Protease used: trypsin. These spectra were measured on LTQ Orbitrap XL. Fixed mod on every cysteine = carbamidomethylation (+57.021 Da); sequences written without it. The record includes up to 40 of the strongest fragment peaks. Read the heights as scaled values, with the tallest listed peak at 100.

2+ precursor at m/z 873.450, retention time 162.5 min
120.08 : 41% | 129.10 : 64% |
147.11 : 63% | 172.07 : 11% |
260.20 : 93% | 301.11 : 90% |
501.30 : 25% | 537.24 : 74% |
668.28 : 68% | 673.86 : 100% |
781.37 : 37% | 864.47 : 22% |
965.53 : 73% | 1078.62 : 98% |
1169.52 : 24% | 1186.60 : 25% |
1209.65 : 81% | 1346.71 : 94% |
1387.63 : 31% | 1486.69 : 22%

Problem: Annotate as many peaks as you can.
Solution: [(147.11, "y1 +K"), (260.20, "y2 +L"), (965.53, "y9"), (1078.62, "y10 +L"), (1209.65, "y11 +M"), (1346.71, "y12 +H"), (673.86, "y12(2+)"), (172.07, "b2 +GN"), (301.11, "b3 +E"), (537.24, "b5 +VH"), (668.28, "b6 +M"), (781.37, "b7 +L"), (1169.52, "b11"), (1387.63, "b13 +FA"), (1486.69, "b14 +V"), (129.10, "y1-H2O"), (120.08, "immonium F")]

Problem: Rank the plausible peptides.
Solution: GNEVHMLTTGEFAVLK (99%)

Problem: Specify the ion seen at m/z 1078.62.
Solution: m/z 1078.62 is assigned as y10, that is, the last 10 residues (LTTGEFAVLK), charge 1+.